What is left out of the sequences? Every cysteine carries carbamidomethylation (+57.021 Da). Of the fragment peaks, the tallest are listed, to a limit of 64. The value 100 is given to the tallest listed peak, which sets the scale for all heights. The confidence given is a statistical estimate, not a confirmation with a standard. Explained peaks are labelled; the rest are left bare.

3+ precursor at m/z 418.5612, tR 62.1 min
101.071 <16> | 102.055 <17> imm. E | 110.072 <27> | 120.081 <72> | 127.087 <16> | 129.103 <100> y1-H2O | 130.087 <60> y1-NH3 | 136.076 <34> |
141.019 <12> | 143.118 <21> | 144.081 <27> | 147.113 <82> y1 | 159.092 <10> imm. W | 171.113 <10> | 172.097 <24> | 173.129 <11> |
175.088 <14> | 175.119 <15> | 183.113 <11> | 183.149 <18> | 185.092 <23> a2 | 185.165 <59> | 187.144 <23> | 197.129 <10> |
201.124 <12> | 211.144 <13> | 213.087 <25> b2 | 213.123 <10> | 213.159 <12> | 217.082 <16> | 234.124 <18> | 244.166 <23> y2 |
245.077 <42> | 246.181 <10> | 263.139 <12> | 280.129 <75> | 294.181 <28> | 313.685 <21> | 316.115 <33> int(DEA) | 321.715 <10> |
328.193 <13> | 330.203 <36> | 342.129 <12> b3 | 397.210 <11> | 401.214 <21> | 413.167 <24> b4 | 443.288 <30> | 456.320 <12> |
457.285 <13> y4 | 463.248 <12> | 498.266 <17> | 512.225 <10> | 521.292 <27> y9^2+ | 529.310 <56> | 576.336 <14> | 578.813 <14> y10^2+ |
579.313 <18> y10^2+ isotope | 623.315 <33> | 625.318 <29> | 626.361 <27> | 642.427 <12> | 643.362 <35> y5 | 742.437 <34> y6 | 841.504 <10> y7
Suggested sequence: PDEAVVWRGPK
Conf.: confident, 99%
Formula: C57H88N16O16
Monoisotopic mass: 1252.6564 Da
Explained intensity: 35%
Observed mass: 1252.662 Da

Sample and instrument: The analysed material came from Homo sapiens. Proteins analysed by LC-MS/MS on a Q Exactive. Sample details: method: Q Exactive, LC-MS/MS. The digest was prepared with trypsin. Fragmentation was carried out by HCD.